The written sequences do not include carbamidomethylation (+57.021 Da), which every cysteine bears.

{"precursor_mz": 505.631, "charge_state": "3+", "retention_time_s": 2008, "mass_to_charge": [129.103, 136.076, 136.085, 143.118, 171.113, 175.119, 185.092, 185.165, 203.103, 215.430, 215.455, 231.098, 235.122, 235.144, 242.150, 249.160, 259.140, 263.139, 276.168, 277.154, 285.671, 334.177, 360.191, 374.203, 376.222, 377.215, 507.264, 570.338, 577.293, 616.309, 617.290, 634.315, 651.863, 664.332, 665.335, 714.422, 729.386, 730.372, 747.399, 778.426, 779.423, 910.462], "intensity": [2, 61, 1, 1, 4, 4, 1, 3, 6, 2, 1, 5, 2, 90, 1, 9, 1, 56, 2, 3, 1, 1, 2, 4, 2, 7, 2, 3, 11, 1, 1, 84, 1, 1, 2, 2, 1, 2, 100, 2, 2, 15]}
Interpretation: VIPHKDAIAPLQGR
Estimated confidence: 0.60
Observed mass: 1513.871 Da
Matched peaks: y1 (175.119); a2 (185.165); y5-NH3++ (277.154); y5++ (285.671); y5 (570.338); y12++ (651.863)
Probably co-isolated: VYLGAETTR/2 at m/z 505.27, with b2 (263.139); y2 (276.168); b3 (376.222); y3 (377.215); y5 (577.293); y6 (634.315); y7 (747.399); y8 (910.462)

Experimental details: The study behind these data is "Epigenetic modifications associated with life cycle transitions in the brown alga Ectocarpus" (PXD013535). This one is from Ectocarpus siliculosus. The protein sample was treated with trypsin for digestion. Instrument = Q Exactive HF-X; fragmentation = HCD.